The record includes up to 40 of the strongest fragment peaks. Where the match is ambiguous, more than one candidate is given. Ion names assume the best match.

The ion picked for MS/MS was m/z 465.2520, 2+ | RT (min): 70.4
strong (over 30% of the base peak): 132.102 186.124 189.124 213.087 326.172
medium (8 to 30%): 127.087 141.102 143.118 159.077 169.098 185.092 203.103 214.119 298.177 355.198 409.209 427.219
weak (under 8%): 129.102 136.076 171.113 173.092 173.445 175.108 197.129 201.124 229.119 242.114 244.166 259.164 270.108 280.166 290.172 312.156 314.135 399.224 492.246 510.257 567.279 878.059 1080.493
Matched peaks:
203.103 → y2 +PS
399.224 → y4 +PV
159.077 → b2 +TG
185.092 → y2-18
355.198 → b4-18
244.166 → a3
What it could be: {"TGLTASPVPS": "moderate, 75%", "NVPDITTGL": "very weak, 15%"}
More than one sequence is compatible with the scan.

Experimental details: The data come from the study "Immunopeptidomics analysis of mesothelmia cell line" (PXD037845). Source organism: Homo sapiens. No enzymatic digestion preceded the measurement of these peptides. The peptides were measured on Orbitrap Fusion.